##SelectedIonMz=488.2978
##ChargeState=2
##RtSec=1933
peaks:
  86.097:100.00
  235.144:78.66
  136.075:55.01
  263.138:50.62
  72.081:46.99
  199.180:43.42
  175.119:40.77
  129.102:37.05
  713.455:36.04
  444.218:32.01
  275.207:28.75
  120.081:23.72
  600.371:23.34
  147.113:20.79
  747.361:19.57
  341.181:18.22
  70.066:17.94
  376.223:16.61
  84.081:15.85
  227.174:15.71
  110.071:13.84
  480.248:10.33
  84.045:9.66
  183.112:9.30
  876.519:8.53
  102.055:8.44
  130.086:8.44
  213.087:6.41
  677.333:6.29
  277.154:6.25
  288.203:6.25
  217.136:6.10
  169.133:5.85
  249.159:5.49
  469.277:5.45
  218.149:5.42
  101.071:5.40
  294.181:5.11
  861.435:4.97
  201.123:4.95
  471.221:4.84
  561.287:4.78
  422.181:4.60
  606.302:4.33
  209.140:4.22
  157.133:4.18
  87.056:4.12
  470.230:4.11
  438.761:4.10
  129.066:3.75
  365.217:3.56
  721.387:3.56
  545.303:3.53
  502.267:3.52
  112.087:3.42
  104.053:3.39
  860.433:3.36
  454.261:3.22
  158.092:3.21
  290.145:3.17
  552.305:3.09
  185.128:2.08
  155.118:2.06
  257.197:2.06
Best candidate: VYLLPDKK [99%]
PTMs: none; Formula: C47H78N10O12; Theoretical neutral mass: 974.5801 Da; Precursor error: +1.0 ppm; Explained intensity: 69%; Backbone bonds with an ion: 5 of 7; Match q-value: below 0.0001; Order not fixed by the main ion series: L4-D6
Fragment ions: y1 +K (147.113), y2 +K (275.207), y5 +LPD (600.371), y6 +L (713.455), y7 +Y (876.519), y7++ (438.761), b2 +VY (263.138), b3 +L (376.223), y1-H2O (129.102), y1-NH3 (130.086), y2-H2O (257.197), y4-H2O (469.277), a2 (235.144), internal-LL-CO (199.180), internal-PD (213.087), internal-LL (227.174), internal-YL-CO (249.159), internal-YL (277.154), internal-PDK (341.181), imm. P (70.066), imm. V (72.081), imm. K-NH3 (84.081), imm. L/I (86.097), imm. Y (136.075)

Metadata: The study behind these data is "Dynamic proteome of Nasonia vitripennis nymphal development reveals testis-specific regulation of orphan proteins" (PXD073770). Sample source (organism): Nasonia vitripennis. Proteolysis was carried out with trypsin. Measured on Q Exactive HF.